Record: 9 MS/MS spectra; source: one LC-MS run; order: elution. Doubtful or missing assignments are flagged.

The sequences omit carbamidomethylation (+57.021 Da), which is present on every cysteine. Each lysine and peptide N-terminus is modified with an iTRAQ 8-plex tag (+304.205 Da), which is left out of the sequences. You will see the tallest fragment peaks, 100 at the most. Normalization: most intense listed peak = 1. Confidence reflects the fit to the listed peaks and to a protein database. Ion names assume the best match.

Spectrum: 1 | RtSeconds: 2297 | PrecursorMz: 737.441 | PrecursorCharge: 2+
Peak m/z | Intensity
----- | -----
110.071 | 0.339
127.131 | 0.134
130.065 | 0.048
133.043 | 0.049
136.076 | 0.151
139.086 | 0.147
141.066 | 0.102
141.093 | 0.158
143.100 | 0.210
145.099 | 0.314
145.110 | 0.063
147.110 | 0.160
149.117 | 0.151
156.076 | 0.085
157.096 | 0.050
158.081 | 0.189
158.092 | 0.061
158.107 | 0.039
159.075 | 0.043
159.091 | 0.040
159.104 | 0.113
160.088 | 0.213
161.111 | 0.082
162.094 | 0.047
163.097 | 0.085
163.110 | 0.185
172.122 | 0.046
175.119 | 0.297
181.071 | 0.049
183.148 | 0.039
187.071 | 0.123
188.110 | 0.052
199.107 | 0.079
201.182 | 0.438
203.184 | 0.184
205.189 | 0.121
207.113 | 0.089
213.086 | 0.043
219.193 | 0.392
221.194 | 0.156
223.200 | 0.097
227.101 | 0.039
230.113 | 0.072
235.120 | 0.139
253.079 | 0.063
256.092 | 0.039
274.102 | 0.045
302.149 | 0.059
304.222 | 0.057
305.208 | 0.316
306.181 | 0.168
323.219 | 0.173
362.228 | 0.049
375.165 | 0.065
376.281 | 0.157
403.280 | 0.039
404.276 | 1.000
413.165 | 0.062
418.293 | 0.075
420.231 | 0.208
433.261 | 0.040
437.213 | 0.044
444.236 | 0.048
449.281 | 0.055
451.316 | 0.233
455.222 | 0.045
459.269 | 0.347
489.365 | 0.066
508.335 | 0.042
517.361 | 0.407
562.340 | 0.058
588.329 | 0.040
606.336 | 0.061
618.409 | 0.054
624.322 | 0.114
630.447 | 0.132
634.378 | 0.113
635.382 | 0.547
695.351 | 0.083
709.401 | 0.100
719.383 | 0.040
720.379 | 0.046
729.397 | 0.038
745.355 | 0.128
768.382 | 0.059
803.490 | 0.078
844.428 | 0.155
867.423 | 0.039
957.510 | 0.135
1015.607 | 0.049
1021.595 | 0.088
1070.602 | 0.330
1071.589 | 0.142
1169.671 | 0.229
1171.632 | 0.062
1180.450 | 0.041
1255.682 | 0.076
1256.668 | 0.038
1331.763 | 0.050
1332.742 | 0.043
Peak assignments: y_1 +R at 175.119 | y_5 at 459.269 | y_9 at 745.355 | y_10 +V at 844.428 | y_11 +I at 957.510 | y_12 +L at 1070.602 | b_1 +V at 404.276 | b_2 +L at 517.361 | b_3 +I at 630.447 | b_8 at 1015.607 | y_1-NH3 at 158.092 | a_1 at 376.281 | a_2 at 489.365
Likeliest peptide: VLIVGGGDGGVAR (near certain)
Chemical formula: C57[13C]7H112N19[15N]O19
Explained intensity: 26%
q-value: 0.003
Organism: Penaeus vannamei

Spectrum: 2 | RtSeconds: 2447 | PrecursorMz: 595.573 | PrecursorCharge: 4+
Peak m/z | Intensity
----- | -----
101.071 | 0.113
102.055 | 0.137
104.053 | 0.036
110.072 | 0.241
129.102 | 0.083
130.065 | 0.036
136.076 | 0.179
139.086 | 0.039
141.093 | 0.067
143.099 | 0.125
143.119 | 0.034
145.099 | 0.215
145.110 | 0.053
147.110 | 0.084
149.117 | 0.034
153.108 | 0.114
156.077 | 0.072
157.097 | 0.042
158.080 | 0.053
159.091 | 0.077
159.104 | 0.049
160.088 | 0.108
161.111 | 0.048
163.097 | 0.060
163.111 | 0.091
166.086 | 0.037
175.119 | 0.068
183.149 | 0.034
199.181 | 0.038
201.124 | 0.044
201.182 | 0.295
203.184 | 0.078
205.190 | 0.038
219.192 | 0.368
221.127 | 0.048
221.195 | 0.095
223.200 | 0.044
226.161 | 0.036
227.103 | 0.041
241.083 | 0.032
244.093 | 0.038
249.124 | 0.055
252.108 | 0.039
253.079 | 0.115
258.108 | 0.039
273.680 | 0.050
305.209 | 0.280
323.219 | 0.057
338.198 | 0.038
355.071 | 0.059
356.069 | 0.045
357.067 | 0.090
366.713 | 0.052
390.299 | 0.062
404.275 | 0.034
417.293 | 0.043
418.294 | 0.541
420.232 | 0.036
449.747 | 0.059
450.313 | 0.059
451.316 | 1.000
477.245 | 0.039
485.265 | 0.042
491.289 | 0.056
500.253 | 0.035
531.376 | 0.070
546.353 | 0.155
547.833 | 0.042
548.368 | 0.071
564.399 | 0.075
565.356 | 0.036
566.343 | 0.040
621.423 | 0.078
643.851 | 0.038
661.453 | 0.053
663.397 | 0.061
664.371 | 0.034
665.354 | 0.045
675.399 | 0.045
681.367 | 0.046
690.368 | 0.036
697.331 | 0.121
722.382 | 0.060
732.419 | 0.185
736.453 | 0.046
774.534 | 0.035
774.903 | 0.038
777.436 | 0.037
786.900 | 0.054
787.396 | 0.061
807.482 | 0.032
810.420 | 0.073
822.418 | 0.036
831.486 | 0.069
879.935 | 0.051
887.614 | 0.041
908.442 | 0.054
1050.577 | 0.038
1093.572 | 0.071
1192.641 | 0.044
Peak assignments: y_1 +K at 451.316 | y_1 2+ at 226.161 | y_2 +I at 564.399 | y_3 +G at 621.423 | y_4 +N[Deamidated] at 736.453 | y_5 +A at 807.482 | y_7 +NE at 1050.577 | y_9 2+ +VH at 643.851 | y_11 2+ +FD at 774.903 | b_1 +I at 418.294 | b_2 +Q at 546.353 | b_3 +E at 675.399 | b_4 +G at 732.419 | b_5 +V at 831.486 | b_7 +FD at 1093.572 | b_8 +V at 1192.641 | b_9 2+ +H at 665.354 | b_10 2+ +N at 722.382 | b_11 2+ +E at 786.900 | b_12 2+ +A at 822.418 | b_13 2+ +N[Deamidated] at 879.935 | b_14 2+ +G at 908.442 | a_1 at 390.299 | AN[Deamidated]G internal at 244.093 | imm(Q) at 101.071 | imm(E) at 102.055 | imm(H) at 110.072 | whole tag at 305.209 | b_11 2+ M+1 at 787.396
Likeliest peptide: IQEGVFDVHNEAN[Deamidated]GIK (near certain)
Chemical formula: C91[13C]14H167N27[15N]2O33
Explained intensity: 44%
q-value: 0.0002
Organism: Penaeus vannamei

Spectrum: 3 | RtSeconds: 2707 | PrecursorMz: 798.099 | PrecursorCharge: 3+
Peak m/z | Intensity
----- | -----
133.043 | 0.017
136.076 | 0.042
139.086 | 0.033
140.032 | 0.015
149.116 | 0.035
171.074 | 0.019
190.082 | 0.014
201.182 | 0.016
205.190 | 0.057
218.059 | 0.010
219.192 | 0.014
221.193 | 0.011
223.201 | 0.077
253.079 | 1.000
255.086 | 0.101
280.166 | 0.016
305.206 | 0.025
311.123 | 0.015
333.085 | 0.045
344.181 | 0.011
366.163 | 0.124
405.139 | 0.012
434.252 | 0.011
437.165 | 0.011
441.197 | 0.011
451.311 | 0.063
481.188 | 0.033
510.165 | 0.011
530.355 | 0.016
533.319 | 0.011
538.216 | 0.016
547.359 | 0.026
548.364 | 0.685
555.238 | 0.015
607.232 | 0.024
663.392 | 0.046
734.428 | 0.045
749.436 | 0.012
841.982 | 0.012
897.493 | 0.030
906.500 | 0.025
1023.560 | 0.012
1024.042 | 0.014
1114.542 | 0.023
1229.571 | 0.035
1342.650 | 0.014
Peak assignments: b_1 +E at 434.252 | b_7 2+ at 749.436 | b_9 2+ +GQ at 841.982 | b_10 2+ +E at 906.500 | b_12 2+ +YA at 1023.560 | b_10-H2O 2+ at 897.493 | imm(Y) at 136.076
Likeliest peptide: ELIFKEEGQEYAQVT (likely)

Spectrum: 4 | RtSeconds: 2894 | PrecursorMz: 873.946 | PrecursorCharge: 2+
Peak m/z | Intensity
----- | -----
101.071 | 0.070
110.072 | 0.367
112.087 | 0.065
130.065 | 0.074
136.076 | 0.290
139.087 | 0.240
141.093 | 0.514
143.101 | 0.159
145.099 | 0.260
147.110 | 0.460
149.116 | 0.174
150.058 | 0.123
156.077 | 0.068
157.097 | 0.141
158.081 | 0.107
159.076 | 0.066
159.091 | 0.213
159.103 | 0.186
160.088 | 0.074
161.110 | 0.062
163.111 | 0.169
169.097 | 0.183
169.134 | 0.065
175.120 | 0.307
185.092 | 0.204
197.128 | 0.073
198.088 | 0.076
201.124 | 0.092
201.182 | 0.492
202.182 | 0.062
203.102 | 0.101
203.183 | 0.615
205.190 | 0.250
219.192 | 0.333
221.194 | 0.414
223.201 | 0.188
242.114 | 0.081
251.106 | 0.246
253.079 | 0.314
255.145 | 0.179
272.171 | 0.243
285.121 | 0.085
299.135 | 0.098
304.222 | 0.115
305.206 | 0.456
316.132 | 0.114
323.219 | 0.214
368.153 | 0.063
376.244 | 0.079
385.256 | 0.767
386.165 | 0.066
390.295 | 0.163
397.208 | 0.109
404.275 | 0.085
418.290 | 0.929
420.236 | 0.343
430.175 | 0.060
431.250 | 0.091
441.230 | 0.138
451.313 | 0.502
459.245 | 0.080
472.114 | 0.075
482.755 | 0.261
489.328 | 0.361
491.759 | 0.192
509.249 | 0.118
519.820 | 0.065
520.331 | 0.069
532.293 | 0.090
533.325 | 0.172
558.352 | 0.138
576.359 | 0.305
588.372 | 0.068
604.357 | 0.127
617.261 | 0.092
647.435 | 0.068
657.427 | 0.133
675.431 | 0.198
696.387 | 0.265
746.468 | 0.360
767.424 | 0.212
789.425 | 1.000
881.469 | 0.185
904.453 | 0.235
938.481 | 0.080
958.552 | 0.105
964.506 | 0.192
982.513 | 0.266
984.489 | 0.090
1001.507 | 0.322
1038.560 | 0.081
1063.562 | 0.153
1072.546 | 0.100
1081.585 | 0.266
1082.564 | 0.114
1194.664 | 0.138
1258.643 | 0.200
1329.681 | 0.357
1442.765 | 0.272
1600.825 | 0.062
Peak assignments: y_1 +M at 150.058 | y_2 +T at 251.106 | b_1 +D at 420.236 | b_2 +L at 533.325 | b_3 +Y at 696.387 | b_4 +A at 767.424 | b_5 +N at 881.469 | b_6 +T at 982.513 | b_7 +V at 1081.585 | b_8 +L at 1194.664 | b_6-H2O at 964.506 | b_7-H2O at 1063.562 | imm(Y) at 136.076
Likeliest peptide: DLYANTVLSGGTTM (very likely)
Chemical formula: C68[13C]7H123N18[15N]O26S
Explained intensity: 14%
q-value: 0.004
Cleavage: one end was not made by the enzyme

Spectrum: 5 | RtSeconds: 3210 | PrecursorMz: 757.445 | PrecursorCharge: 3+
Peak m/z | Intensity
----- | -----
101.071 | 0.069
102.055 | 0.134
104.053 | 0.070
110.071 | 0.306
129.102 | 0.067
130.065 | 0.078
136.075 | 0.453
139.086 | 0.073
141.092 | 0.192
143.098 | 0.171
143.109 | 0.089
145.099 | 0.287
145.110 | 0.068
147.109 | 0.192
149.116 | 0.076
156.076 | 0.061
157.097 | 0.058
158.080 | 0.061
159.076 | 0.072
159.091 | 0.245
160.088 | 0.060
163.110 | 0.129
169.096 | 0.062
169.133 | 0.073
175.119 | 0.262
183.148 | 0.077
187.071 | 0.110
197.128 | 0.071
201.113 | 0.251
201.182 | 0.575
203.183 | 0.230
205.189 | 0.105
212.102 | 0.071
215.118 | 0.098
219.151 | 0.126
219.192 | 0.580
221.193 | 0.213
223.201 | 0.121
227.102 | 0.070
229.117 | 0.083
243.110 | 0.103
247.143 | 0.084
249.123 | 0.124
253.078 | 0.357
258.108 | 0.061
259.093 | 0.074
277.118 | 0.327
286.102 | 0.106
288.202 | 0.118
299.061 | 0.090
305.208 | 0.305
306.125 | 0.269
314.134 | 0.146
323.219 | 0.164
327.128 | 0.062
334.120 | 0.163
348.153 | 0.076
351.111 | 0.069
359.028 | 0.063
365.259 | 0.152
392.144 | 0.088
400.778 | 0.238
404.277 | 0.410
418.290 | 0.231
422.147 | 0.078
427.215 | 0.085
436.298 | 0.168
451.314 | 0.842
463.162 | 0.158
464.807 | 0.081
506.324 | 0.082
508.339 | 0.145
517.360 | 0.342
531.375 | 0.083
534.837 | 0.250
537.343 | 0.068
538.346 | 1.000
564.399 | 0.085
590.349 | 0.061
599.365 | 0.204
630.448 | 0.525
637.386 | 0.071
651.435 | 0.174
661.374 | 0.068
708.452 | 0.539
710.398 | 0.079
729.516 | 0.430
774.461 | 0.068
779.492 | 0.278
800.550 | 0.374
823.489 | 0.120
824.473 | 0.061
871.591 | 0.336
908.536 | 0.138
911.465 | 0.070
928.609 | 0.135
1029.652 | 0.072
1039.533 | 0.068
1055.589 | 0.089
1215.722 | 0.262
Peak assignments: y_1 +K at 451.314 | y_2 +S at 538.346 | y_3 +I at 651.435 | y_4 +G at 708.452 | y_5 +A at 779.492 | y_6 +E at 908.536 | y_7 +F at 1055.589 | b_1 +V at 404.277 | b_2 +L at 517.360 | b_3 +I at 630.448 | b_4 +V at 729.516 | b_5 +A at 800.550 | b_6 +A at 871.591 | b_7 +G at 928.609 | b_8 +T at 1029.652 | b_10 +GE at 1215.722 | EAG internal at 258.108 | FEA internal at 348.153 | imm(E) at 102.055 | whole tag at 305.208
Likeliest peptide: VLIVAAGTGEFEAGISK (near certain)
Chemical formula: C89[13C]14H172N24[15N]2O30
Explained intensity: 37%
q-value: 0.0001
Cleavage: one end was not made by the enzyme

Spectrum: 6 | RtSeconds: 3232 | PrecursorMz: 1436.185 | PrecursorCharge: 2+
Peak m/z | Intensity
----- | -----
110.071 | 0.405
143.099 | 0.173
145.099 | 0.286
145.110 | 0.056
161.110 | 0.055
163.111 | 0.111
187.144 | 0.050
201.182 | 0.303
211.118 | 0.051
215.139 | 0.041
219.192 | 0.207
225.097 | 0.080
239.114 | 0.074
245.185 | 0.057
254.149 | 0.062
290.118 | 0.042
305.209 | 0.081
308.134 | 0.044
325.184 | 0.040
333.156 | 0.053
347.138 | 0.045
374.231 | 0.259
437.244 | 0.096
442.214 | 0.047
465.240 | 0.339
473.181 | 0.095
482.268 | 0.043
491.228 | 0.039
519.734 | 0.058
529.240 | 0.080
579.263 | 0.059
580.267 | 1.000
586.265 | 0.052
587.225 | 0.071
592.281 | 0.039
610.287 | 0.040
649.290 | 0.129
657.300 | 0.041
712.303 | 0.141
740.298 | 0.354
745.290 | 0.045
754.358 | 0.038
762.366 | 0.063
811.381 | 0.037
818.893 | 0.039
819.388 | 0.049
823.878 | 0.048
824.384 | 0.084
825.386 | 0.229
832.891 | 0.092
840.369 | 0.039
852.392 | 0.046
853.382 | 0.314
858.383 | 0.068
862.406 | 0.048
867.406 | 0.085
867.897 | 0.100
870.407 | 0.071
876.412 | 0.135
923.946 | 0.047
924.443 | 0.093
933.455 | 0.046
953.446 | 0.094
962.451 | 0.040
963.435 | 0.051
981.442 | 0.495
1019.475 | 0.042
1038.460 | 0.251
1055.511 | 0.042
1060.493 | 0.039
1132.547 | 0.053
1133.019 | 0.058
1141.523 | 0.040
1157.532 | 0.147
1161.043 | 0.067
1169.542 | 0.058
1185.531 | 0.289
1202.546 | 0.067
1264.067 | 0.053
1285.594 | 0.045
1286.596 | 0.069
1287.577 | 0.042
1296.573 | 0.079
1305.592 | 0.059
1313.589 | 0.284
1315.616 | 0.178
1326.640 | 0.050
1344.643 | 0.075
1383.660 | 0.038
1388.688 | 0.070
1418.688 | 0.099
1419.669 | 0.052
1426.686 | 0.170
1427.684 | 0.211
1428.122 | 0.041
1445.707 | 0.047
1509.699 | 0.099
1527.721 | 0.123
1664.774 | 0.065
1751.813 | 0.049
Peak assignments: y_2 +LL at 245.185 | y_15 at 1344.643 | y_16 +T at 1445.707 | b_1 +C at 465.240 | b_2 +D at 580.267 | b_3 +C at 740.298 | b_4 +L at 853.382 | b_5 +Q at 981.442 | b_6 +G at 1038.460 | b_7 +F at 1185.531 | b_8 +Q at 1313.589 | b_9 +L at 1426.686 | b_10 +T at 1527.721 | b_11 +H at 1664.774 | b_12 +S at 1751.813 | b_12 2+ at 876.412 | b_20 2+ at 1169.542 | y_15-H2O at 1326.640 | b_5-H2O at 963.435 | b_8-NH3 at 1296.573 | b_10-H2O at 1509.699 | b_12-H2O 2+ at 867.406 | b_12-NH3 2+ at 867.897 | b_13-H2O 2+ at 923.946 | b_13-NH3 2+ at 924.443 | b_17-NH3 2+ at 1060.493 | b_23-NH3 2+ at 1305.592 | a_1 at 437.244 | a_3 at 712.303 | a_4 at 825.386 | a_5 at 953.446 | a_7 at 1157.532 | a_8 at 1285.594 | parent-NH3 2+ at 1427.684 | LT-CO internal at 187.144 | TH-CO internal at 211.118 | LT internal at 215.139 | HS internal at 225.097 | TH internal at 239.114 | MGT internal at 290.118 | QGF internal at 333.156 | GMGT internal at 347.138 | imm(H) at 110.071 | whole tag at 305.209 | a_8 M+1 at 1286.596
Likeliest peptide: CDCLQGFQLTHSLGGGTGSGMGTLL (near certain)
Chemical formula: C113[13C]7H195N34[15N]O40S3
Explained intensity: 62%
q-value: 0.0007
Cleavage: one end was not made by the enzyme

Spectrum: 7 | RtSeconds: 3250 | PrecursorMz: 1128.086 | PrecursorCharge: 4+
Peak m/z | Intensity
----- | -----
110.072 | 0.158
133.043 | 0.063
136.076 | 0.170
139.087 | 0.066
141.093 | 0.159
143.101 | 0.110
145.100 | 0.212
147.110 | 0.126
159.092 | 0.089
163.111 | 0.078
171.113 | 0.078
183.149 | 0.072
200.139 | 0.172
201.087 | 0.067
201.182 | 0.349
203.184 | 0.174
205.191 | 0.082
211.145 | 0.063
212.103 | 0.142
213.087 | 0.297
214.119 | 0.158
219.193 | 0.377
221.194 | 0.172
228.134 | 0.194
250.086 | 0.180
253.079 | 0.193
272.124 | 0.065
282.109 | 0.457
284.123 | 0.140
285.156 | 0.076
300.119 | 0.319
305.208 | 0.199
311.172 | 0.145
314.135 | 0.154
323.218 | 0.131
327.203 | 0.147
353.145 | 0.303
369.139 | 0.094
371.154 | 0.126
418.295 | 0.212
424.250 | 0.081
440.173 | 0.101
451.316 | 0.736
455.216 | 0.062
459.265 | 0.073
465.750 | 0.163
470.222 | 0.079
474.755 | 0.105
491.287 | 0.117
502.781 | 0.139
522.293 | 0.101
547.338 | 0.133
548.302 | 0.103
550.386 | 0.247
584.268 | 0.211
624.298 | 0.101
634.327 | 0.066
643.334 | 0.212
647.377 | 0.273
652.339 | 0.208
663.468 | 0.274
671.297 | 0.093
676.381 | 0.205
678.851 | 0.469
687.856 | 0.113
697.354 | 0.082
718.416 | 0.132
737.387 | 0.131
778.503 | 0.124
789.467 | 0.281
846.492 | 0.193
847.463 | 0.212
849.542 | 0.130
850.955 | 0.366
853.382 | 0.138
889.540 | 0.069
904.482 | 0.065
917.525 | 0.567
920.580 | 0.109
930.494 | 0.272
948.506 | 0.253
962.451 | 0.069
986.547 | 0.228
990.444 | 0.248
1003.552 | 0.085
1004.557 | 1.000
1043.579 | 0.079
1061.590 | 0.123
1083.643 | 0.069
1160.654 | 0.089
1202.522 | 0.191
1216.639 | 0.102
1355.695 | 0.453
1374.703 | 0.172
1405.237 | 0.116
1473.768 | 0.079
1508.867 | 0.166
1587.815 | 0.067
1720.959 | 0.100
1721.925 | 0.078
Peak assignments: y_1 +K at 451.316 | y_2 +V at 550.386 | y_3 +L at 663.468 | y_4 +D at 778.503 | y_5 +A at 849.542 | y_6 +A at 920.580 | y_7 +Y at 1083.643 | y_11 at 1508.867 | y_13 +PD at 1720.959 | y_22 2+ at 1355.695 | y_23 2+ +V at 1405.237 | b_1 +L at 418.295 | b_2 +E at 547.338 | b_3 +E at 676.381 | b_4 +L at 789.467 | b_5 +G at 846.492 | b_6 +A at 917.525 | b_7 +S at 1004.557 | b_9 +PD at 1216.639 | b_11 +SA at 1374.703 | b_12 +V at 1473.768 | b_13 +N at 1587.815 | b_7-H2O at 986.547 | SPD-H2O internal at 282.109 | AVN internal at 285.156 | SPD internal at 300.119 | VNI internal at 327.203 | ASPD internal at 371.154 | PLED internal at 455.216 | PDSAV internal at 470.222 | PDSAVN internal at 584.268 | imm(H) at 110.072 | imm(Y) at 136.076
Likeliest peptide: LEELGASPDSAVNIVPLEDFGGHHPDPNLTYAADLVK (near certain)
Chemical formula: C188[13C]14H314N50[15N]2O64
Explained intensity: 43%
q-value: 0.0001
Cleavage: one end was not made by the enzyme

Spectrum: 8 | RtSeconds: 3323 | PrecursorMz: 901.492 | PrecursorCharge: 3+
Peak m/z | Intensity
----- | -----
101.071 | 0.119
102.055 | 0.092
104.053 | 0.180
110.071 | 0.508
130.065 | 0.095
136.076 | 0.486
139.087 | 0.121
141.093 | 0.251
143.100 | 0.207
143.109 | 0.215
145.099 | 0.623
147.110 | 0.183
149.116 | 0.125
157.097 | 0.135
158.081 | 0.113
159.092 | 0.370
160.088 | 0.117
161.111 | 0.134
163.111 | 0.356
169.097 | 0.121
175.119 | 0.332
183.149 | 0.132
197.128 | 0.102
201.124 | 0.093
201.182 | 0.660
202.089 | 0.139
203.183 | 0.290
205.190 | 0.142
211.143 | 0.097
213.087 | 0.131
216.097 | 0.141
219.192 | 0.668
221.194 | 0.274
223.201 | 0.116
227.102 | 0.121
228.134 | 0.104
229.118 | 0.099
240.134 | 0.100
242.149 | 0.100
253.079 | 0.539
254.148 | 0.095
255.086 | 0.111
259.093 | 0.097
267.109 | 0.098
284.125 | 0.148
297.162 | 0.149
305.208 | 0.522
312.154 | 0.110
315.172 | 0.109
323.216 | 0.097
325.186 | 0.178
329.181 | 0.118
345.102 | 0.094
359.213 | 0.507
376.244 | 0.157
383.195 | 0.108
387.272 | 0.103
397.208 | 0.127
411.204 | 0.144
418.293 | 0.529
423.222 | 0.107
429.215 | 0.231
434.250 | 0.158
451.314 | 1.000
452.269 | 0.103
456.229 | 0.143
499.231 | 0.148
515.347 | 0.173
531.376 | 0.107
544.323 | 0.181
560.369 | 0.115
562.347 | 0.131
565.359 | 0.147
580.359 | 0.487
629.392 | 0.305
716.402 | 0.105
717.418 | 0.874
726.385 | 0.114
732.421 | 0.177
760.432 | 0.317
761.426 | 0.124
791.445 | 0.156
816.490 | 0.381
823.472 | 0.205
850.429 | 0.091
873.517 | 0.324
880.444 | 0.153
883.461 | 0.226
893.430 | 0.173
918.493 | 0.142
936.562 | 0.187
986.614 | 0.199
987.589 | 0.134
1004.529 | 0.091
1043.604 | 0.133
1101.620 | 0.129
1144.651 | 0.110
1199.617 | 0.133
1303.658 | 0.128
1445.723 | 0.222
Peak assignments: y_1 +K at 451.314 | y_2 +E at 580.359 | y_3 +H at 717.418 | y_3 2+ at 359.213 | y_4 +V at 816.490 | y_6 +NL at 1043.604 | y_7 +T at 1144.651 | b_2 +PL at 515.347 | b_3 +N at 629.392 | b_4 +M at 760.432 | b_5 +I at 873.517 | b_6 +L at 986.614 | b_7 +D at 1101.620 | b_11 at 1445.723 | y_2-H2O at 562.347 | y_13-NH3 2+ at 850.429 | b_8-NH3 at 1199.617 | LTN internal at 329.181 | DDGG internal at 345.102 | imm(E) at 102.055 | imm(M) at 104.053 | imm(H) at 110.071
Likeliest peptide: PLNMILDDGGDLTNLVHEK (near certain)
Chemical formula: C104[13C]14H196N30[15N]2O37S
Explained intensity: 31%
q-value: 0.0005

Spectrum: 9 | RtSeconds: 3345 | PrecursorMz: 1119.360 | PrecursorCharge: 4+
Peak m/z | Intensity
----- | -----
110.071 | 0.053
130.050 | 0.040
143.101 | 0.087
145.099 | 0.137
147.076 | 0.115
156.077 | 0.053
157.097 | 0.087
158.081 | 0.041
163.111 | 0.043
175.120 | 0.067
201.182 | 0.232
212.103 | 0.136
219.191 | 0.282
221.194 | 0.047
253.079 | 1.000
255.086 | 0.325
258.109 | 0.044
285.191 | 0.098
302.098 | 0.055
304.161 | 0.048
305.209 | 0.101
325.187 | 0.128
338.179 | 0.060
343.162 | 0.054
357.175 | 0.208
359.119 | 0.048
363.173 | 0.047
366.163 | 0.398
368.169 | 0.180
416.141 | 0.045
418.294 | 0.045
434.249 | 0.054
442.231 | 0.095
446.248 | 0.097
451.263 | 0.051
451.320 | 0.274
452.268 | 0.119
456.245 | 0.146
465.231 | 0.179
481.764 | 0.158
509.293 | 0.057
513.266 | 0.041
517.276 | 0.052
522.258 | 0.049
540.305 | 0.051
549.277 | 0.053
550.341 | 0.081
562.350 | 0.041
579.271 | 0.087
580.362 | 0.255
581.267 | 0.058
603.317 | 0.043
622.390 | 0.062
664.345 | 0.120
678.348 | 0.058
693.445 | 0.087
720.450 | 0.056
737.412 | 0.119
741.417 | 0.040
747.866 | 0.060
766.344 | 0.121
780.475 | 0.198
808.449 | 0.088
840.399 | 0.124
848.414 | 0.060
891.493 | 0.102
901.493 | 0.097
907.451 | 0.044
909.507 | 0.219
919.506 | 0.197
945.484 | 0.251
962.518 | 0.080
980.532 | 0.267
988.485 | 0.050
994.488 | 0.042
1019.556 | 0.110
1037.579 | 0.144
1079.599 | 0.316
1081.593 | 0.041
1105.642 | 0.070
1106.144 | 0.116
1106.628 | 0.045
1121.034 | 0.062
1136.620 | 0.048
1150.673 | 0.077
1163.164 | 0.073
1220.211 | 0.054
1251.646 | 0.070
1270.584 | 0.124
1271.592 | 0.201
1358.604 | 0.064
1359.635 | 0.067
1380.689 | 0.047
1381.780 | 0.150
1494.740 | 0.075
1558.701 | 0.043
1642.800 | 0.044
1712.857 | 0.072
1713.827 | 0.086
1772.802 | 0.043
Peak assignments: y_1 +K at 451.320 | y_2 +E at 580.362 | y_3 +I at 693.445 | y_4 +S at 780.475 | y_6 +QE at 1037.579 | y_7 +I at 1150.673 | y_14 2+ at 1105.642 | y_15 2+ +N[Deamidated] at 1163.164 | y_19 2+ at 1381.780 | b_2 +FG at 509.293 | b_3 +L at 622.390 | b_4 +D at 737.412 | b_5 +A at 808.449 | b_6 +T at 909.507 | b_7 +A at 980.532 | b_8 +V at 1079.599 | b_9 +G at 1136.620 | b_10 +D at 1251.646 | b_11 +E at 1380.689 | b_13 +GG at 1494.740 | b_15 +FA at 1712.857 | y_2-H2O at 562.350 | y_6-H2O at 1019.556 | b_6-H2O at 891.493 | b_7-H2O at 962.518 | GDE internal at 302.098 | PNI internal at 325.187 | LN[Deamidated]N internal at 343.162 | GLDA internal at 357.175 | GDEG internal at 359.119 | NILN[Deamidated] internal at 456.245 | y_14 2+ M+1 at 1106.144
Likeliest peptide: FGLDATAVGDEGGFAPNILN[Deamidated]NKDALTLIQESIEK (toss-up); else FGLDATAVGDEGGFAPNILNN[Deamidated]KDALTLIQESIEK (long shot); else FGLDATAVGDEGGFAPNILNNKDALTLIQESIEK via the M+1 peak (long shot); else FGLDATAVGDEGGFAPN[Deamidated]ILNNKDALTLIQESIEK (long shot)
Organism: Penaeus vannamei

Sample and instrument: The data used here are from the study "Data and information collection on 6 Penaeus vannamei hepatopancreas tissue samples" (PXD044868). Origin (species): Penaeus vannamei. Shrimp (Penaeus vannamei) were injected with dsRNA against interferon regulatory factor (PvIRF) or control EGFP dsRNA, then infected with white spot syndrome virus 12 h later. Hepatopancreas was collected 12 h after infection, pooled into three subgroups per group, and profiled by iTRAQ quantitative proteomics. Sample conditions: material: hepatopancreas; treatment: white spot syndrome virus infection; time: 12 h post infection. Enzyme: trypsin. MS used: Q Exactive HF.